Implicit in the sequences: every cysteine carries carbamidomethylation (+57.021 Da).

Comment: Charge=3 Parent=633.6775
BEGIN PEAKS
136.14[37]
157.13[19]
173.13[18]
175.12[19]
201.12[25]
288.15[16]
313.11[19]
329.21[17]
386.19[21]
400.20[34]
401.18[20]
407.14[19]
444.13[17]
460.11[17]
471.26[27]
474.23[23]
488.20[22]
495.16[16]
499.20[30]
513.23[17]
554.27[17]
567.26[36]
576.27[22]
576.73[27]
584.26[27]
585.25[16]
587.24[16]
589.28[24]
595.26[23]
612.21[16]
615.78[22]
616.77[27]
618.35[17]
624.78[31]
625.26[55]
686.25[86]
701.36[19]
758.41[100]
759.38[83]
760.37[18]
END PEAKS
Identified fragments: {"173.13": "a2", "201.12": "b2", "329.21": "b3", "400.20": "b4", "471.26": "y4-NH3", "488.20": "y4", "513.23": "b5", "567.26": "b6-NH3", "584.26": "b6", "587.24": "y5", "701.36": "y6", "758.41": "y7"}
Leading candidate: VTQAIASEGGNIGNVDLIK - 0.99
Formula: C81H139N23O29
Precursor error: -0.1 ppm
Matched intensity: 32%
Cleavages seen: 9 of 18
From protein: Malate dehydrogenase (Oxaloacetate decarboxylating) (Tery_3983, Q10XL6)
Observed mass: 1898.011 Da

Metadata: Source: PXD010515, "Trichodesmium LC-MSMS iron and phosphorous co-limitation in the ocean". The sample was obtained from Trichodesmium erythraeum IMS101. Sample conditions: strain: IMS101. The sample was digested using trypsin. Mass spectrometer: Orbitrap Fusion. Fragment masses are of low resolution, good to about 0.5 m/z.